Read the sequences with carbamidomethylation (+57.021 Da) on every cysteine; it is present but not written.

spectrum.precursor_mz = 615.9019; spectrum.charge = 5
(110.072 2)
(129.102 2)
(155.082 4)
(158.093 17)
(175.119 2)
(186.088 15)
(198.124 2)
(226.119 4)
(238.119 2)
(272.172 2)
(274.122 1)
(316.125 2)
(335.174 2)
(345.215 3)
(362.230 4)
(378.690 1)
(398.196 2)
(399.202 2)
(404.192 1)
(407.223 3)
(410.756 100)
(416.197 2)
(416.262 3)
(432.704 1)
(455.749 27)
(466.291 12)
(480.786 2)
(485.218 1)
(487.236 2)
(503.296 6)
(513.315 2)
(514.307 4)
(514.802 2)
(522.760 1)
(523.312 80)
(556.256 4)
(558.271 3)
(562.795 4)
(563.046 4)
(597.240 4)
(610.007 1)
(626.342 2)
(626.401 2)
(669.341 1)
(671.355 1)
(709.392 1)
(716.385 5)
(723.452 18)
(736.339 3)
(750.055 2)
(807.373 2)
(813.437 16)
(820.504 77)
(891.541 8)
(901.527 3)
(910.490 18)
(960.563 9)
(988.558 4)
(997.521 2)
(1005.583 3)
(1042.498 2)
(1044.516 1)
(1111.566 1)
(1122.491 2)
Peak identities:
y1+ +R	175.119
y4+ +AVA	416.262
y7+ +GGW	716.385
y8+ +P	813.437
y8++	407.223
y9+ +P	910.490
y9++	455.749
y10+ +S	997.521
y12+ +GG	1111.566
b3+ +MAA	274.122
b5+ +AA	416.197
b6+ +A	487.236
b7+ +A	558.271
b8+ +L	671.355
b13+	1044.516
y1-NH3+	158.093
Top candidate: MAAAAAALSGAGTPPAGGGAGGGGAGGGGSPPGGWAVAR, 90%
Formula: C129H203N43O43S
Calculated monoisotopic mass: 3074.4741 Da
Error: -0.3 ppm
Share of listed intensity explained: 20%
Bond coverage: 13 of 38
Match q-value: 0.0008

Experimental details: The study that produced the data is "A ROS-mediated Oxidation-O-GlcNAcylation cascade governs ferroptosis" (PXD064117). The sample was taken from Homo sapiens. The study examines how ferroptosis-induced reactive oxygen species oxidise and activate O-GlcNAc transferase (OGT), which O-GlcNAcylates FOXK2 to drive SLC7A11 transcription and ferroptosis resistance in hepatocellular carcinoma. Immunoprecipitated FOXK2 and gel-purified OGT were digested and analysed by LC-MS/MS to map O-GlcNAcylation and oxidation sites. Experimental condition: material: immunoprecipitated FOXK2 protein; extract: FOXK2 immunoprecipitation, S-Trap digest. Proteins were subjected to digestion with trypsin. Mass spectrometer Orbitrap Fusion Lumos, fragmentation HCD.